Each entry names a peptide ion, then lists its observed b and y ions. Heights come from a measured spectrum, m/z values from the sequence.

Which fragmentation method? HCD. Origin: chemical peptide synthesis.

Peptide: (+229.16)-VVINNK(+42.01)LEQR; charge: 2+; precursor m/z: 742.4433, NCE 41
175.119|54 (y1)
303.178|66 (y2)
329.239|100 (b1)
428.307|56 (b2)
432.220|7 (y3)
470.295|4 (b6^2)
541.391|16 (b3)
545.304|6 (y4)
655.434|10 (b4)
715.410|4 (y5)
769.477|10 (b5)
829.453|8 (y6)
939.582|4 (b6)
943.496|3 (y7)
1056.580|4 (y8)
1155.648|3 (y9)

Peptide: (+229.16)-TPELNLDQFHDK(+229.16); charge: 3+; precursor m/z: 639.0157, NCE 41
314.684|44 (y3^2)
331.218|53 (b1)
376.276|100 (y1)
388.219|2 (y4^2)
452.248|2 (y5^2)
491.303|85 (y2)
557.313|81 (b3)
628.362|54 (y3)
670.397|38 (b4)
775.430|16 (y4)
784.440|64 (b5)
897.524|7 (b6)
903.489|8 (y5)
1012.551|28 (b7)
1018.516|6 (y6)
1131.600|4 (y7)
1140.610|8 (b8)

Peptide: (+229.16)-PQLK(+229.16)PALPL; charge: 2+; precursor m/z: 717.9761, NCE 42
229.155|52 (y2)
342.239|3 (y3)
455.282|33 (b2)
463.315|56 (b4^2)
510.329|2 (y5)
511.842|11 (b5^2)
547.360|100 (b6^2)
568.366|28 (b3)
603.902|32 (b7^2)
867.586|5 (y6)
925.624|13 (b4)
1022.676|6 (b5)
1093.713|6 (b6)
1206.797|2 (b7)

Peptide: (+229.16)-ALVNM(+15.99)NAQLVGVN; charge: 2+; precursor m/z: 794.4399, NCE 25
133.061|100 (y1)
232.129|42 (y2)
289.151|42 (y3)
388.219|67 (y4)
414.291|17 (b2)
501.303|25 (y5)
513.360|67 (b3)
627.403|17 (b4)
629.362|8 (y6)
774.438|25 (b5)
888.481|25 (b6)
959.518|83 (b7)
1087.577|100 (b8)
1200.661|67 (b9)
1299.729|58 (b10)
1356.751|17 (b11)

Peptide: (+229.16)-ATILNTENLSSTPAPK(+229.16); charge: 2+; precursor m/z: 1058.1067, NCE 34
301.207|14 (b1)
376.276|6 (y1)
402.255|23 (b2)
473.328|100 (y2)
515.339|30 (b3)
544.366|5 (y3)
628.423|30 (b4)
641.418|66 (y4)
742.466|31 (y5)
829.498|11 (y6)
843.514|9 (b6)
916.530|14 (y7)
972.556|14 (b7)
1029.614|5 (y8)
1086.599|13 (b8)
1143.657|7 (y9)
1199.683|12 (b9)
1272.700|6 (y10)
1286.715|9 (b10)
1373.747|12 (y11)
1474.795|8 (b12)
1487.790|5 (y12)
1600.874|5 (y13)
1642.885|6 (b14)

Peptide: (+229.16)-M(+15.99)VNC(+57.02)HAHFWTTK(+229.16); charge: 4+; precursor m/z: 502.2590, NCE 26
239.165|9 (y2^2)
289.689|5 (y3^2)
365.839|4 (b7^3)
376.276|41 (y1)
377.206|2 (b1)
382.729|5 (y4^2)
414.862|6 (b8^3)
444.207|6 (b5^2)
472.906|1 (y9^3)
476.888|47 (b9^3)
477.323|87 (y2)
479.725|9 (b6^2)
510.571|20 (b10^3)
524.792|2 (y6^2)
544.253|2 (b11^3)
548.255|64 (b7^2)
560.311|2 (y7^2)
578.371|100 (y3)
621.789|73 (b8^2)
628.841|5 (y8^2)
708.856|4 (y9^2)
714.829|11 (b9^2)
750.348|3 (b4)
764.450|11 (y4)
765.353|2 (b10^2)
887.406|1 (b5)
911.519|1 (y5)
958.444|6 (b6)

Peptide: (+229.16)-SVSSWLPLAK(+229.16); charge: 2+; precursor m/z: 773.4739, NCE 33
317.202|20 (b1)
376.276|29 (y1)
416.271|23 (b2)
447.313|20 (y2)
503.303|14 (b3)
560.397|3 (y3)
590.335|18 (b4)
657.450|100 (y4)
770.534|16 (y5)
776.414|27 (b5)
889.498|36 (b6)
956.613|4 (y6)
1043.645|4 (y7)
1099.635|3 (b8)
1130.677|7 (y8)
1170.672|3 (b9)
1229.745|2 (y9)

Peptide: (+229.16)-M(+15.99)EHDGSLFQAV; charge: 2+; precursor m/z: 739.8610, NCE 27
118.086|2 (y1)
189.123|1 (y2)
317.182|8 (y3)
408.181|1 (b5^2)
451.697|12 (b6^2)
464.250|4 (y4)
508.239|22 (b7^2)
581.774|31 (b8^2)
643.307|4 (b3)
645.803|100 (b9^2)
681.321|69 (b10^2)
758.334|4 (b4)
815.356|1 (b5)
902.388|4 (b6)
1015.472|10 (b7)
1162.540|11 (b8)

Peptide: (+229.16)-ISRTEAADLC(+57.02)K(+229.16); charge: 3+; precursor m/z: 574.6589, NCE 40
268.657|3 (y2^2)
293.697|8 (b3^2)
325.199|2 (y3^2)
343.254|8 (b1)
376.276|38 (y1)
408.742|17 (b5^2)
444.261|6 (b6^2)
479.780|5 (b7^2)
536.306|48 (y2)
537.293|100 (b8^2)
593.835|8 (b9^2)
649.390|46 (y3)
673.850|4 (b10^2)
690.361|5 (y10^2)
764.417|16 (y4)
816.478|3 (b5)
835.455|9 (y5)
906.492|6 (y6)
1035.534|3 (y7)
1073.579|16 (b8)
1136.582|4 (y8)

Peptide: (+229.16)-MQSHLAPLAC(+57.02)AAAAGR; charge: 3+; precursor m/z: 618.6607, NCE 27
175.119|1 (y1)
232.140|1 (y2)
303.178|2 (y3)
357.184|84 (b4^2)
374.215|4 (y4)
413.726|70 (b5^2)
445.252|7 (y5)
449.244|100 (b6^2)
479.250|57 (y10^2)
489.269|2 (b2)
497.771|5 (b7^2)
514.769|8 (y11^2)
516.289|8 (y6)
554.313|10 (b8^2)
576.301|6 (b3)
589.831|6 (b9^2)
669.847|2 (b10^2)
676.320|13 (y7)
705.365|2 (b11^2)
713.360|13 (b4)
740.884|1 (b12^2)
747.357|17 (y8)
826.444|7 (b5)
860.441|5 (y9)
897.481|17 (b6)
957.493|43 (y10)
1028.531|10 (y11)
1141.615|2 (y12)

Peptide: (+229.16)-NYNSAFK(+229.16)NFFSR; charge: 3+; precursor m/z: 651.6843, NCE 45
175.119|85 (y1)
262.151|21 (y2)
344.213|100 (b1)
507.276|50 (b2)
514.298|3 (y6^2)
556.288|20 (y4)
621.319|56 (b3)
642.361|22 (b7^2)
666.867|4 (y9^2)
670.331|22 (y5)
699.383|21 (b8^2)
708.351|57 (b4)
723.888|4 (y10^2)
779.389|47 (b5)
889.967|7 (b11^2)
926.457|27 (b6)
1027.589|12 (y6)
1245.694|4 (y8)
1332.726|8 (y9)
1446.769|5 (y10)

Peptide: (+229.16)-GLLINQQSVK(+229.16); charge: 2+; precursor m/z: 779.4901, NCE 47
287.192|85 (b1)
376.276|33 (y1)
400.276|100 (b2)
475.344|7 (y2)
513.360|49 (b3)
562.376|8 (y3)
626.444|10 (b4)
690.435|2 (y4)
740.487|7 (b5)
868.545|3 (b6)
932.536|1 (y6)

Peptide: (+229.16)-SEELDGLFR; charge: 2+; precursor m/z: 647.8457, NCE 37
175.119|36 (y1)
317.202|5 (b1)
322.187|3 (y2)
446.245|11 (b2)
492.293|100 (y4)
575.287|32 (b3)
607.320|22 (y5)
688.371|17 (b4)
720.404|8 (y6)
803.398|43 (b5)
849.446|5 (y7)
860.420|28 (b6)
973.504|11 (b7)
978.489|3 (y8)
1120.572|8 (b8)

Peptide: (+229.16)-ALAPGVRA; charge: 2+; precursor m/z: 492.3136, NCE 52
246.156|8 (y2)
301.207|100 (b1)
342.214|1 (y7^2)
345.224|2 (y3)
402.246|2 (y4)
414.291|92 (b2)
485.328|83 (b3)
499.299|18 (y5)
570.336|4 (y6)
582.381|5 (b4)
639.403|17 (b5)
683.420|4 (y7)